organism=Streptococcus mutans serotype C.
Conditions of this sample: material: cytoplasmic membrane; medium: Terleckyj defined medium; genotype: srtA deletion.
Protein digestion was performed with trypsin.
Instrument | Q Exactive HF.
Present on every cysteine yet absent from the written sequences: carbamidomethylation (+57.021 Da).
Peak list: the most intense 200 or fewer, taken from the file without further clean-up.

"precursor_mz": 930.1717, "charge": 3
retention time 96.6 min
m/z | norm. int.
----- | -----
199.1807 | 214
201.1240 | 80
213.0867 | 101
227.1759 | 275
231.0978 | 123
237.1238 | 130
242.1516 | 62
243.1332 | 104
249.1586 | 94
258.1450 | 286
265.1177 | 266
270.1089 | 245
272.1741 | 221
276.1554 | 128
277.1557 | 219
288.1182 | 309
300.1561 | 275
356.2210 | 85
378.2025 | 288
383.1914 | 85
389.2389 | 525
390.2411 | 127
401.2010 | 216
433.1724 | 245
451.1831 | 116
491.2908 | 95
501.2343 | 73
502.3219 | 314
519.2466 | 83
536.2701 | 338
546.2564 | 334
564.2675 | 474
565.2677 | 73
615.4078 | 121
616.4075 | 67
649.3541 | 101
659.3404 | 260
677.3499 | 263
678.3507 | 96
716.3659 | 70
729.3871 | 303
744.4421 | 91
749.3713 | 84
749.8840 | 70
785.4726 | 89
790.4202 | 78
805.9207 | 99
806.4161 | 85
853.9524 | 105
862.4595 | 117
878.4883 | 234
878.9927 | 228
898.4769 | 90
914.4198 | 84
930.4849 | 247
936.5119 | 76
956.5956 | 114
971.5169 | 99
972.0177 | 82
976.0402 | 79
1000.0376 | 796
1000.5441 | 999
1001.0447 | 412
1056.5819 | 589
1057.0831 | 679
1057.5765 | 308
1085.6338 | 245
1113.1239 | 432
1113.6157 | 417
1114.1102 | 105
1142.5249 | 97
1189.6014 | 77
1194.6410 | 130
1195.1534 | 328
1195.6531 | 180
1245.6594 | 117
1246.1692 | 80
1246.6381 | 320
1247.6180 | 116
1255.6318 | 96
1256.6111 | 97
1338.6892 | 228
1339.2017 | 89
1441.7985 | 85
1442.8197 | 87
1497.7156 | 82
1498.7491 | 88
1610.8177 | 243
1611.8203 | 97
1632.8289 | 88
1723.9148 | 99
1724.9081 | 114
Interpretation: IGETYLIGADGEKNNKEVLELILEK
Assignment confidence: very strong
Next best: none
PTMs: none
Calculated mass: 2787.4906 Da
Intensity explained: 71%
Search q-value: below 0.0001
Protein match: dTDP-glucose 4,6-dehydratase (rmlB, P95780)
Species: Streptococcus mutans
Peak annotations: 1000.54: y18++ isotope; 1000.04: y18++; 1057.08: y19++ isotope; 1056.58: y19++; 389.24: y3; 564.27: b5; 1113.12: y20++; 1113.62: y20++ isotope; 1001.04: y18++ 2nd isotope; 536.27: a5; 546.26: b5-H2O; 502.32: y4; 288.12: int(GET); 1057.58: y19++ 2nd isotope; 378.20: int(TYL); 258.15: y2-H2O; 227.18: int(LI); 300.16: b3; 265.12: int(TY); 677.35: b6; 659.34: b6-H2O; 270.11: int(GET-H2O); 1085.63: y9; 878.49: y15++; 878.99: y15++ isotope; 277.16: int(YL); 401.20: b4; 199.18: int(LI-CO); 237.12: int(TY-CO); 1194.64: y21++; 276.16: y2; 390.24: int(YLI); 231.10: int(ET); 615.41: y5; 451.18: int(GETY); 956.60: y8; 1114.11: y20++ 2nd isotope; 243.13: int(LE); 213.09: int(ET-H2O); 649.35: a6; 971.52: y17++; 678.35: b6 isotope; 249.16: int(YL-CO); 744.44: y6; 785.47: y13++; 1441.80: y12; 383.19: b4-H2O; 972.02: y17++ isotope; 790.42: b7; 565.27: b5 isotope; 616.41: y5 isotope; 242.15: int(IGA)